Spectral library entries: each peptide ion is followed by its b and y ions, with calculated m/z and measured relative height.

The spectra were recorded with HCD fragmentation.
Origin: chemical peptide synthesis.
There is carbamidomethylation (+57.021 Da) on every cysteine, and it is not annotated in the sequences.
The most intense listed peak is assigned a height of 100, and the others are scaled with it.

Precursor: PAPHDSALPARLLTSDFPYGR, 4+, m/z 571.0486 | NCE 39
169.097 32 b2
175.119 55 y1
202.108 12 b4²⁺
232.140 18 y2
246.632 26 y4²⁺
259.622 27 b5²⁺
303.138 52 b6²⁺
338.656 19 b7²⁺
395.198 41 b8²⁺
395.204 41 y3
403.209 9 b4
492.257 93 y4
518.236 13 b5
639.325 63 y5
676.305 26 b7
698.373 9 y12²⁺
746.899 100 y13²⁺
789.389 11 b8
803.441 8 y14²⁺
821.931 8 b16²⁺
838.960 7 y15²⁺
841.384 10 y7
882.476 14 y16²⁺
939.989 9 y17²⁺
942.432 8 y8

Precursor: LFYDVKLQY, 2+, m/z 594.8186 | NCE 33
182.081 29 y1
261.160 100 b2
310.140 12 y2
383.710 1 b6²⁺
423.224 9 y3
424.223 4 b3
440.252 1 b7²⁺
464.742 2 y7²⁺
504.282 1 b8²⁺
538.277 1 y8²⁺
539.250 7 b4
551.319 40 y4
638.318 3 b5
650.387 33 y5
765.414 33 y6
766.413 18 b6
879.497 3 b7
928.477 49 y7
1007.556 2 b8
1075.546 9 y8

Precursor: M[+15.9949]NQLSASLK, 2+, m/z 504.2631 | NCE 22
147.113 48 y1
260.197 21 y2
262.086 53 b2
347.229 19 y3
390.144 39 b3
418.266 24 y4
503.228 35 b4
505.298 100 y5
590.260 7 b5
618.382 92 y6
746.441 60 y7
748.329 5 b7

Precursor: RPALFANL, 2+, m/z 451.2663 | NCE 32
132.102 23 y1
246.145 12 y2
293.179 5 b5²⁺
317.182 1 y3
325.198 8 b3
328.698 5 b6²⁺
438.282 68 b4
585.351 100 b5
656.388 59 b6
770.431 48 b7

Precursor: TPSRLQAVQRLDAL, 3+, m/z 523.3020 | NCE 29
132.102 23 y1
199.108 8 b2
203.139 9 y2
221.624 1 b4²⁺
278.166 1 b5²⁺
286.140 1 b3
318.166 1 y3
342.195 12 b6²⁺
358.208 1 y6²⁺
377.714 15 b7²⁺
407.743 3 y7²⁺
427.248 3 b8²⁺
431.250 1 y4
442.241 1 b4
443.261 1 y8²⁺
491.277 1 b9²⁺
507.291 1 y9²⁺
555.325 2 b5
569.328 5 b10²⁺
587.351 8 y5
625.870 3 b11²⁺
641.883 3 y11²⁺
683.383 54 b6
685.399 87 y12²⁺
715.410 43 y6
718.902 44 b13²⁺
733.926 100 y13²⁺
754.421 19 b7
814.478 13 y7
853.489 2 b8
885.515 12 y8
1013.574 1 y9
1126.658 1 y10

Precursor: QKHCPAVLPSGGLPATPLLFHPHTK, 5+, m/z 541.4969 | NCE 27
147.113 4 y1
207.115 1 y5³⁺
248.160 3 y2
310.169 1 y5²⁺
363.878 3 y9³⁺
385.219 2 y3
411.208 2 b7²⁺
411.545 1 b12³⁺
440.245 2 y7²⁺
453.591 85 y12³⁺
467.750 10 b8²⁺
482.272 18 y4
516.276 3 b9²⁺
545.314 25 y9²⁺
588.303 6 b11²⁺
595.838 19 y10²⁺
616.814 100 b12²⁺
619.331 6 y5
631.356 8 y11²⁺
673.356 28 b13²⁺
679.883 69 y12²⁺
766.399 7 y6
879.484 5 y7
934.493 6 b8
1089.620 11 y9

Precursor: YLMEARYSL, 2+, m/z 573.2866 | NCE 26
132.102 4 y1
219.134 4 y2
277.155 35 b2
435.213 9 y7²⁺
507.739 2 b8²⁺
609.336 13 y5
738.378 27 y6
869.419 100 y7
927.439 2 b7
982.503 12 y8